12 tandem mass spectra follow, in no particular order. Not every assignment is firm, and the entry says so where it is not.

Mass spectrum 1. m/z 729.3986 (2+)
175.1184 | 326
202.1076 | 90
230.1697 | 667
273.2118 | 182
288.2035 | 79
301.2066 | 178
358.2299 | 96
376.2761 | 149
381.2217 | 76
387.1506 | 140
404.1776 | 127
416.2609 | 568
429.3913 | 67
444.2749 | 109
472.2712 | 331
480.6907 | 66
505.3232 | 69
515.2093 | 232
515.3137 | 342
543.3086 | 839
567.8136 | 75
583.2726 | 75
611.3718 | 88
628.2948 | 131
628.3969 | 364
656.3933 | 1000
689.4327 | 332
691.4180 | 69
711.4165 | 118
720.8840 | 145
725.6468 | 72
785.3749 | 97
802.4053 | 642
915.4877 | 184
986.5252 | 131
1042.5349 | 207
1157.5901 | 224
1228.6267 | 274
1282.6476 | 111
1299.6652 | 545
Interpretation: (tmt)-AGNAIPSSDQIR
Reliability: 99%
Precursor error: -0.7 ppm
Backbone bonds with an ion: 8 of 11
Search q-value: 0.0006
From protein: Lectin, mannose binding 1 (LMAN1, A0A8C0MS49)
Peptide ends: one end was not made by the enzyme
Explained peaks:
| m/z | ion |
|---|---|
| 175.1184 | y1 |
| 230.1697 | intact tag |
| 273.2118 | a1 |
| 288.2035 | y2 |
| 301.2066 | b1 |
| 358.2299 | b2 |
| 387.1506 | PSSD internal |
| 416.2609 | y3 |
| 444.2749 | a3 |
| 472.2712 | b3 |
| 515.2093 | PSSDQ internal |
| 515.3137 | a4 |
| 543.3086 | b4 |
| 628.2948 | PSSDQI internal |
| 628.3969 | a5 |
| 656.3933 | b5 |
| 720.8840 | precursor-17(2+) |
| 785.3749 | y7-17 |
| 802.4053 | y7 |
| 915.4877 | y8 |
| 986.5252 | y9 |
| 1042.5349 | b9 |
| 1157.5901 | y11 |

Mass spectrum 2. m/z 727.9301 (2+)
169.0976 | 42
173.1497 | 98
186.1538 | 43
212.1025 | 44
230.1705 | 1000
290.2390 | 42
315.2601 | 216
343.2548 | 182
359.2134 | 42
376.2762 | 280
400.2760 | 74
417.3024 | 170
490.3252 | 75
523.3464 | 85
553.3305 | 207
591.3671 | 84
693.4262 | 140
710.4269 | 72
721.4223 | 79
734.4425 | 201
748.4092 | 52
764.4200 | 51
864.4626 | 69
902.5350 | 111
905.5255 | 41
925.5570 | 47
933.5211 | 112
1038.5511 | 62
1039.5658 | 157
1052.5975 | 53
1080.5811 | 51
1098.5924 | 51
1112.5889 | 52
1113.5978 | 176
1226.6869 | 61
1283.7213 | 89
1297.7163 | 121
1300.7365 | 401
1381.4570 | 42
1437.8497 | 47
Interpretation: (tmt)-IGH(ox)PAPNFK(tmt)
Reliability: 90%
Precursor error: +0.6 ppm
Backbone bonds with an ion: 6 of 8
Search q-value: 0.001
Explained peaks:
| m/z | ion |
|---|---|
| 230.1705 | intact tag |
| 315.2601 | a1 |
| 343.2548 | b1 |
| 359.2134 | y4-17(2+) |
| 376.2762 | y1 |
| 400.2760 | b2 |
| 523.3464 | y2 |
| 553.3305 | b3 |
| 693.4262 | a5 |
| 721.4223 | b5 |
| 734.4425 | y4 |
| 902.5350 | y6 |
| 1038.5511 | y7-17 |

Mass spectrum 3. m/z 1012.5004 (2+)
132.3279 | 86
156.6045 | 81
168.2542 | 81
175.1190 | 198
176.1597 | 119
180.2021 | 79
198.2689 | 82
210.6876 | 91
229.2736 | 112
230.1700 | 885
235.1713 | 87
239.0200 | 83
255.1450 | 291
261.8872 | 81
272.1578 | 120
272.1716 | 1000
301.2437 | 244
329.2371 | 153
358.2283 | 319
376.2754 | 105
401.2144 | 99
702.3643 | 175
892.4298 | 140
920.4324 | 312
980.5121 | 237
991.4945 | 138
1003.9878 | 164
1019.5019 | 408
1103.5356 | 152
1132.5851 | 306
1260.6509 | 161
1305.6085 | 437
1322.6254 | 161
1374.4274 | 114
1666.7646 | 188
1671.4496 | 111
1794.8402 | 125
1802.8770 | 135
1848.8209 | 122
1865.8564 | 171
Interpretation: (tmt)-QTQDW(diox)VLQSFEEPR
Reliability: 90%
Precursor error: +0.6 ppm
Backbone bonds with an ion: 9 of 13
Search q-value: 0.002
From protein: Cingulin (CGN, A7YH32)
Explained peaks:
| m/z | ion |
|---|---|
| 175.1190 | y1 |
| 230.1700 | intact tag |
| 255.1450 | y2-17 |
| 272.1716 | y2 |
| 358.2283 | b1 |
| 401.2144 | y3 |
| 702.3643 | b4 |
| 920.4324 | b5 |
| 1003.9878 | precursor-17(2+) |
| 1019.5019 | b6 |
| 1132.5851 | b7 |
| 1260.6509 | b8 |
| 1305.6085 | y10-17 |
| 1322.6254 | y10 |
| 1666.7646 | y13 |

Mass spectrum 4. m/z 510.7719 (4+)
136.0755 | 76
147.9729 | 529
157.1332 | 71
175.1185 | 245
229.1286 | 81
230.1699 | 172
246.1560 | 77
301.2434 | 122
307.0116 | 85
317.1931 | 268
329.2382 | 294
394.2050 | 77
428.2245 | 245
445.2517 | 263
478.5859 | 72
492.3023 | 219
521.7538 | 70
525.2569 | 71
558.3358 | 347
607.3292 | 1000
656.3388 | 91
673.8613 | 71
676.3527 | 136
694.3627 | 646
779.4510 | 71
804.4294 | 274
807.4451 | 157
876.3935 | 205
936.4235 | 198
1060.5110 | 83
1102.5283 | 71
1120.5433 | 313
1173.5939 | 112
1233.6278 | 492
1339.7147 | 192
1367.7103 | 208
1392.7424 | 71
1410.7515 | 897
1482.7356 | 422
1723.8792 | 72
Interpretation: (tmt)-VYDSLLALPQDLQAAR + a calcium ion in place of two protons (+37.947 Da) (site open)
Reliability: 90%
Explained peaks:
| m/z | ion |
|---|---|
| 136.0755 | Imm-Y |
| 175.1185 | y1 |
| 229.1286 | y2-17 |
| 230.1699 | intact tag |
| 246.1560 | y2 |
| 301.2434 | a1 |
| 317.1931 | y3 |
| 329.2382 | b1 |
| 428.2245 | y4-17 |
| 445.2517 | y4 |
| 492.3023 | b2 |
| 525.2569 | y9(2+) |
| 558.3358 | y5 |
| 607.3292 | b3 |
| 673.8613 | y12(2+) |
| 676.3527 | b4-18 |
| 694.3627 | b4 |
| 779.4510 | a5 |
| 807.4451 | b5 |
| 936.4235 | y8 |
| 1102.5283 | y10-18 |
| 1120.5433 | y10 |
| 1233.6278 | y11 |
| 1482.7356 | b11 |
| 1723.8792 | b13 |

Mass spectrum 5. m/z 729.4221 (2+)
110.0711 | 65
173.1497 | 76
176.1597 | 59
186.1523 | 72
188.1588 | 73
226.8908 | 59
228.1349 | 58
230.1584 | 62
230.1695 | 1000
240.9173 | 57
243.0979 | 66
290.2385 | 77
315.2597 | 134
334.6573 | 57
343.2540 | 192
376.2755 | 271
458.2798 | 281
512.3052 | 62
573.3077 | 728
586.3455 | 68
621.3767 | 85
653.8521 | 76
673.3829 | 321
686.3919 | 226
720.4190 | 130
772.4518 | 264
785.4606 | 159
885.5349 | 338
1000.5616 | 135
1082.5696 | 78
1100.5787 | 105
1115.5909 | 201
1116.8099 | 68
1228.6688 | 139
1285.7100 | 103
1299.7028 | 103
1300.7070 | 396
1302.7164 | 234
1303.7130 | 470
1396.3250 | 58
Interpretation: (tmt)-IDDIVSGH(ox)K(tmt)
Reliability: 75%
Explained peaks:
| m/z | ion |
|---|---|
| 110.0711 | Imm-H |
| 230.1695 | intact tag |
| 315.2597 | a1 |
| 343.2540 | b1 |
| 376.2755 | y1 |
| 458.2798 | b2 |
| 512.3052 | y2-17 |
| 573.3077 | b3 |
| 586.3455 | y3 |
| 673.3829 | y4 |
| 686.3919 | b4 |
| 720.4190 | precursor-18(2+) |
| 772.4518 | y5 |
| 785.4606 | b5 |
| 885.5349 | y6 |
| 1000.5616 | y7 |
| 1082.5696 | b8 |
| 1115.5909 | y8 |

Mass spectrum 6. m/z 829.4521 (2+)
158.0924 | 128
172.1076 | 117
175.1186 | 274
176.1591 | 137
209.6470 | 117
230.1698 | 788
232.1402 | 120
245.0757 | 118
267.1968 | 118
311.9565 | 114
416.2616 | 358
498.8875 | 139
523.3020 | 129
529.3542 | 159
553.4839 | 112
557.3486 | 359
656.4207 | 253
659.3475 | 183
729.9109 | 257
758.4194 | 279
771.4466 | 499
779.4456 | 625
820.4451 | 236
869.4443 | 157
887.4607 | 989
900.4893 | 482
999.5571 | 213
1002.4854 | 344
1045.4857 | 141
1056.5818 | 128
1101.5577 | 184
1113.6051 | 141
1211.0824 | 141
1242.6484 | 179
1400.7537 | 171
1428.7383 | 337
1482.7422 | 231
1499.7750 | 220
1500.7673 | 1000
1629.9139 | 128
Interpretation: (tmt)-VK(succ)VDEVGGEALGR
Reliability: 90%
Precursor error: +0.7 ppm
Backbone bonds with an ion: 10 of 12
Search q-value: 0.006
Explained peaks:
| m/z | ion |
|---|---|
| 158.0924 | y1-17 |
| 175.1186 | y1 |
| 230.1698 | intact tag |
| 232.1402 | y2 |
| 245.0757 | DE internal |
| 416.2616 | y4 |
| 529.3542 | a2 |
| 557.3486 | b2 |
| 656.4207 | b3 |
| 659.3475 | y7 |
| 758.4194 | y8 |
| 771.4466 | b4 |
| 820.4451 | precursor-18(2+) |
| 869.4443 | y9-18 |
| 887.4607 | y9 |
| 900.4893 | b5 |
| 999.5571 | b6 |
| 1002.4854 | y10 |
| 1056.5818 | b7 |
| 1101.5577 | y11 |
| 1113.6051 | b8 |
| 1242.6484 | b9 |

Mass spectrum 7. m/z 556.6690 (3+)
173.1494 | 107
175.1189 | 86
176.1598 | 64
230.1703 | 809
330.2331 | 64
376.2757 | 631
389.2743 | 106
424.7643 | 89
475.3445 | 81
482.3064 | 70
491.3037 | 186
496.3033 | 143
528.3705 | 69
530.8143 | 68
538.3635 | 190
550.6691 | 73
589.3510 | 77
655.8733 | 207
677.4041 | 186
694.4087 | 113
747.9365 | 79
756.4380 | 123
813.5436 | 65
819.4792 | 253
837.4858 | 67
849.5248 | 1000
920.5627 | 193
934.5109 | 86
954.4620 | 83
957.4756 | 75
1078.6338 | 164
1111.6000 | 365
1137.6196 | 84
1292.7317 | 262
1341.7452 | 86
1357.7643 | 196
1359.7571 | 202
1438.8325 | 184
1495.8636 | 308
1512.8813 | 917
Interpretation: (tmt)-FK(tmt)DAASVDK(tmt)
Reliability: 99%
Precursor error: -0.7 ppm
Backbone bonds with an ion: 7 of 8
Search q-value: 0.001
Peptide ends: one end was not made by the enzyme
Explained peaks:
| m/z | ion |
|---|---|
| 230.1703 | intact tag |
| 376.2757 | y1 |
| 491.3037 | y2 |
| 496.3033 | b5(2+) |
| 530.8143 | b6-18(2+) |
| 550.6691 | precursor-18(3+) |
| 589.3510 | b7(2+) |
| 677.4041 | y4 |
| 819.4792 | y6 |
| 849.5248 | b3 |
| 920.5627 | b4 |
| 934.5109 | y7 |
| 1078.6338 | b6 |
| 1292.7317 | b8 |

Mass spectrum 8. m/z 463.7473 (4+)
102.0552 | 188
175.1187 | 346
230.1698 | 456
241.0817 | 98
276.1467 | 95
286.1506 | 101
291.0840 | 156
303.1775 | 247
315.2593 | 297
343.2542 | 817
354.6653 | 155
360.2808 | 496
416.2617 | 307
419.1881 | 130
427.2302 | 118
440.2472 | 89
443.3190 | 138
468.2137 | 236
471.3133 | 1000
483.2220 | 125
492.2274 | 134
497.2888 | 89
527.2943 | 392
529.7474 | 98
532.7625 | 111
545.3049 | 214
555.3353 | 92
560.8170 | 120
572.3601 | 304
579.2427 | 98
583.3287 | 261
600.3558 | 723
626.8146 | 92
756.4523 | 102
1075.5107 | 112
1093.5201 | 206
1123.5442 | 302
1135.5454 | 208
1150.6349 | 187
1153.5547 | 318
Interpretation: (tmt)-LQEVGILSAEELQR and a calcium ion in place of two protons (+37.947 Da), position not fixed by the fragments
Reliability: 90%
From protein: Plectin (PLEC, A0A8I3N0L9)
Explained peaks:
| m/z | ion |
|---|---|
| 102.0552 | Imm-E |
| 175.1187 | y1 |
| 230.1698 | intact tag |
| 286.1506 | y2-17 |
| 303.1775 | y2 |
| 315.2593 | a1 |
| 343.2542 | b1 |
| 416.2617 | y3 |
| 443.3190 | a2 |
| 471.3133 | b2 |
| 483.2220 | y8-18(2+) |
| 492.2274 | y8(2+) |
| 527.2943 | y4-18 |
| 545.3049 | y4 |
| 572.3601 | a3 |
| 583.3287 | b3-17 |
| 600.3558 | b3 |
| 626.8146 | y11(2+) |
| 756.4523 | b5 |
| 1135.5454 | y10-18 |
| 1153.5547 | y10 |

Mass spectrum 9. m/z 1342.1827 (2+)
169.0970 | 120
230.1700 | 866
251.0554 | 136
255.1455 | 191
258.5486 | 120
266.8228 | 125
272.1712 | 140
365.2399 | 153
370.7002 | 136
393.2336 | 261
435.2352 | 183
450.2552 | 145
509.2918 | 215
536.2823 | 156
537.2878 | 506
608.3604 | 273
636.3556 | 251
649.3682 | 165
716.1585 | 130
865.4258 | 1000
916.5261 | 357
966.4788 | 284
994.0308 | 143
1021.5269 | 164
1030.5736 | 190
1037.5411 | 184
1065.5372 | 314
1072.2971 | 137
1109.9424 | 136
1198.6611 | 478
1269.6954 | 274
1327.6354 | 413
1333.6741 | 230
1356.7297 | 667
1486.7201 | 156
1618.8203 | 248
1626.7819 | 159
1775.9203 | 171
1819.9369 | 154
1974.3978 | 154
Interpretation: (tmt)-YGSVNDTVFDSAPANPAVLTYPR
Reliability: 99%
Precursor error: +0.6 ppm
Backbone bonds with an ion: 16 of 22
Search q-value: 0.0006
Explained peaks:
| m/z | ion |
|---|---|
| 169.0970 | AP internal |
| 230.1700 | intact tag |
| 255.1455 | y2-17 |
| 272.1712 | y2 |
| 365.2399 | a1 |
| 393.2336 | b1 |
| 435.2352 | y3 |
| 450.2552 | b2 |
| 509.2918 | a3 |
| 536.2823 | y4 |
| 537.2878 | b3 |
| 608.3604 | a4 |
| 636.3556 | b4 |
| 649.3682 | y5 |
| 865.4258 | b6 |
| 916.5261 | y8 |
| 966.4788 | b7 |
| 1030.5736 | y9 |
| 1037.5411 | a8 |
| 1065.5372 | b8 |
| 1198.6611 | y11 |
| 1269.6954 | y12 |
| 1327.6354 | b10 |
| 1333.6741 | precursor-17(2+) |
| 1356.7297 | y13 |
| 1618.8203 | y15 |

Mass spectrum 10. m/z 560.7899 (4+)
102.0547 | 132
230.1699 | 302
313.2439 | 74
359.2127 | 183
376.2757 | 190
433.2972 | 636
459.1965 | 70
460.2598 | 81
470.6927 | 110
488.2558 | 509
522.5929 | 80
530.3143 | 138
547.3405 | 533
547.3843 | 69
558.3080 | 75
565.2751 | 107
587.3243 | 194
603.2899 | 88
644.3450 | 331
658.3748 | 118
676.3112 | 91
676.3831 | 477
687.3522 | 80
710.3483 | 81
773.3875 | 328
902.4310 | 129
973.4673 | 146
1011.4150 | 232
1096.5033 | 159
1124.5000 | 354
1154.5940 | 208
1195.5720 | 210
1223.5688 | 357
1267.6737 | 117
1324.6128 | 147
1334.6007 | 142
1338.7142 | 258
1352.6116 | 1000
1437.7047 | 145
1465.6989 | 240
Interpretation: (tmt)-EEVGEEAIVELVENGK(tmt) and a calcium ion in place of two protons (+37.947 Da), position not fixed by the fragments
Reliability: 90%
From protein: Myosin-9 (MYH9, Q258K2)
Explained peaks:
| m/z | ion |
|---|---|
| 102.0547 | Imm-E |
| 230.1699 | intact tag |
| 359.2127 | b1 |
| 376.2757 | y1 |
| 433.2972 | y2 |
| 460.2598 | a2 |
| 488.2558 | b2 |
| 530.3143 | y3-17 |
| 547.3405 | y3 |
| 587.3243 | b3 |
| 644.3450 | b4 |
| 658.3748 | y4-18 |
| 676.3831 | y4 |
| 773.3875 | b5 |
| 902.4310 | b6 |
| 973.4673 | b7 |
| 1154.5940 | y8 |
| 1267.6737 | y9 |
| 1324.6128 | a10 |
| 1334.6007 | b10-18 |
| 1338.7142 | y10 |
| 1352.6116 | b10 |
| 1437.7047 | a11 |
| 1465.6989 | b11 |

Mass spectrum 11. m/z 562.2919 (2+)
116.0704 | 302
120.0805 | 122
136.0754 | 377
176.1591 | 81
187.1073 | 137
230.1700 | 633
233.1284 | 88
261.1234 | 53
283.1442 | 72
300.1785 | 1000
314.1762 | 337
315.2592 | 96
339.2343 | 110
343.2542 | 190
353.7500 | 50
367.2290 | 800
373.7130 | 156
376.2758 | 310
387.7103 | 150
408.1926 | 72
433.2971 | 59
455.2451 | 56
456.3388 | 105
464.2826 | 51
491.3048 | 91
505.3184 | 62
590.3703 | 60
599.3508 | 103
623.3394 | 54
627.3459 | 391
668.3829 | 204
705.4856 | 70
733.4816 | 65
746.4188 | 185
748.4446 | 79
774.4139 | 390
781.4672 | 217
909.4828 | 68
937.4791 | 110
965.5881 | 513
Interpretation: (tmt)-HPYFYAP
Reliability: 99%
Precursor error: -0.8 ppm
Backbone bonds with an ion: 6 of 6
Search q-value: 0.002
Peptide ends: one end was not made by the enzyme
Explained peaks:
| m/z | ion |
|---|---|
| 116.0704 | y1 |
| 120.0805 | Imm-F |
| 136.0754 | Imm-Y |
| 187.1073 | y2 |
| 230.1700 | intact tag |
| 339.2343 | a1 |
| 367.2290 | b1 |
| 387.7103 | b4(2+) |
| 408.1926 | PYF internal |
| 464.2826 | b2 |
| 599.3508 | a3 |
| 627.3459 | b3 |
| 746.4188 | a4 |
| 774.4139 | b4 |
| 909.4828 | a5 |
| 937.4791 | b5 |

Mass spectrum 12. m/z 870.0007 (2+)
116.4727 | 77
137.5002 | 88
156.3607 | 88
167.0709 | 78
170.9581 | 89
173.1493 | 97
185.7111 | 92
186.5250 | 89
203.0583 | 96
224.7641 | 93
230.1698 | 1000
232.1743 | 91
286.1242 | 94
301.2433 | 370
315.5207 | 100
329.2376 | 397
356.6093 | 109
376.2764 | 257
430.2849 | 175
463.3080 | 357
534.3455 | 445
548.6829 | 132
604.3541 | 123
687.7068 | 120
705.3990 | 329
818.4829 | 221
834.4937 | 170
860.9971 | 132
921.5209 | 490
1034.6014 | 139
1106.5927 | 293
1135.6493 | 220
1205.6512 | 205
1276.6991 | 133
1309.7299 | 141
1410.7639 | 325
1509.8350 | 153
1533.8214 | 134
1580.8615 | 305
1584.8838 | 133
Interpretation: (tmt)-VTSSTISSNVASK(tmt)
Reliability: 99%
Precursor error: -0.6 ppm
Backbone bonds with an ion: 10 of 12
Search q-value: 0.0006
From protein: Keratin, type II cytoskeletal 2 epidermal (KRT2, P35908)
Peptide ends: one end was not made by the enzyme
Explained peaks:
| m/z | ion |
|---|---|
| 230.1698 | intact tag |
| 301.2433 | a1 |
| 329.2376 | b1 |
| 376.2764 | y1 |
| 430.2849 | b2 |
| 463.3080 | y2 |
| 534.3455 | y3 |
| 604.3541 | b4 |
| 705.3990 | b5 |
| 818.4829 | b6 |
| 834.4937 | y6 |
| 860.9971 | precursor-18(2+) |
| 921.5209 | y7 |
| 1034.6014 | y8 |
| 1106.5927 | b9 |
| 1135.6493 | y9 |
| 1205.6512 | b10 |
| 1276.6991 | b11 |
| 1309.7299 | y11 |
| 1410.7639 | y12 |

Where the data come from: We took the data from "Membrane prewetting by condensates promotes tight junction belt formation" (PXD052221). The sample material stems from Canis lupus familiaris. Time-resolved APEX2 proximity proteomics of ZO-1 in MDCK-II cells after a calcium switch, to follow how tight junction composition changes during belt assembly. Samples are compared with the calcium-depleted state (time zero) using TMT10plex labelling. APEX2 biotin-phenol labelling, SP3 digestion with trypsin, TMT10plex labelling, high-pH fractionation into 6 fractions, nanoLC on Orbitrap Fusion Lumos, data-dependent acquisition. Protein digestion was performed with trypsin. The spectra were recorded on Orbitrap Fusion Lumos.